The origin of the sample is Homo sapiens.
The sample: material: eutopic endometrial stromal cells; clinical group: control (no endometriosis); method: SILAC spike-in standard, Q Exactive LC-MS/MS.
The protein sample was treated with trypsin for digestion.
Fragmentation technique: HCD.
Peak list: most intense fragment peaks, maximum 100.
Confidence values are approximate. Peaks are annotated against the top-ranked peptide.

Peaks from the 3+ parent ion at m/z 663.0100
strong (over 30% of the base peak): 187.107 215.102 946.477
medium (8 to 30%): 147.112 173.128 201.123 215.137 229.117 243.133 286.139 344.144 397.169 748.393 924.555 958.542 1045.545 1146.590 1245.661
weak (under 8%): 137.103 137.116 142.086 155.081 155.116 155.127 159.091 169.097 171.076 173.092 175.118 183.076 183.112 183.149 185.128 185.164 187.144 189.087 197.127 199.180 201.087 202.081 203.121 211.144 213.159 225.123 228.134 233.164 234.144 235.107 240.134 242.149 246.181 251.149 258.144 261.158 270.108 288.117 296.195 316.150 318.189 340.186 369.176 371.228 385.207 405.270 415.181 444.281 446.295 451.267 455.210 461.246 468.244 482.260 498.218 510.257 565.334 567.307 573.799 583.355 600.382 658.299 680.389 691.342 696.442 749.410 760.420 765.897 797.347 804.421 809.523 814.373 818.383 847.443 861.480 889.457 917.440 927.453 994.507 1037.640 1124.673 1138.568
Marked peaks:
ion	m/z
y1	147.112
VT-CO internal	173.128
VT-H2O internal	183.112
PL-CO internal	183.149
IV-CO internal	185.164
a2	187.107
VT internal	201.123
PL internal	211.144
IV internal	213.159
b2	215.102
Q(+0.98)I-CO internal	215.137
VQ(+0.98) internal	229.117
y2	234.144
TVG-H2O internal	240.134
Q(+0.98)I internal	243.133
TVG internal	258.144
IGD internal	286.139
a3	316.150
b3	344.144
GDIV internal	385.207
Q(+0.98)IGD internal	415.181
y4	444.281
y10^2+	573.799
y5-NH3	583.355
y5	600.382
y14^2+	765.897
y7	889.457
y8	946.477
y9	1045.545
y10	1146.590
y11	1245.661
First choice: DVQ(+0.98)IGDIVTVGEC(+57.02)RPLSK (prob. 0.99)
Molecular formula: C84H143N23O30S; Share of listed intensity explained: 58%; Protein match: Small ribosomal subunit protein uS17 (RPS11, P62280); Protein positions: 119-136; Taxon: Homo sapiens; Neutral mass: 1986.008 Da; Stretches of unproven order: D1-V2, G5-I7, E12-C13, P15-L16